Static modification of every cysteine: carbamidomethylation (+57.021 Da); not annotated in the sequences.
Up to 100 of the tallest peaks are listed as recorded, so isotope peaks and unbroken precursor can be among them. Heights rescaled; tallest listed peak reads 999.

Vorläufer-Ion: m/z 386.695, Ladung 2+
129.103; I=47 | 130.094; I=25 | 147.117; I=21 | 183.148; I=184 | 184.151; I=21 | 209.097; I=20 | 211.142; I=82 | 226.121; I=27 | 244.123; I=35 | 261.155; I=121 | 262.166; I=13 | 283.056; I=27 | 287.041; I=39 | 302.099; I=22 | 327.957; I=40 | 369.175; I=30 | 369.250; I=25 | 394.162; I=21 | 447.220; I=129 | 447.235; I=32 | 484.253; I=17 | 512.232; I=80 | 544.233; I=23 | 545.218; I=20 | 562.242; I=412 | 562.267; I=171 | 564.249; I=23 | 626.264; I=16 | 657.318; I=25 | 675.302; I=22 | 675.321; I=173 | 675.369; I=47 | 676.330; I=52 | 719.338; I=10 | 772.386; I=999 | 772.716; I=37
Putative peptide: PIDGENK
Chance of being right: 98%
Chemical formula: C32H53N9O13 | Intensity explained: 46% | Bond coverage: 5 of 6 | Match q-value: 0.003 | Measured neutral mass: 771.375 Da | Order not fixed by the main ion series: G4-E5
Assigned peaks:
y1-H2O: 129.103
a2: 183.148
a2 M+1: 184.151
b2: 211.142
y2-NH3: 244.123
y2: 261.155
y4: 447.220
b5: 512.232
y5-H2O: 544.233
y5-NH3: 545.218
y5: 562.242
b6: 626.264
y6-H2O: 657.318
y6: 675.321
y6 M+1: 676.330

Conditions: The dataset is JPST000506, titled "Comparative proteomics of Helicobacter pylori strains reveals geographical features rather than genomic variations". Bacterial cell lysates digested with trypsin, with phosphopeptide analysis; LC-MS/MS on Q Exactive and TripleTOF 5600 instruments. The sample: organism: Helicobacter pylori. The protease used was trypsin.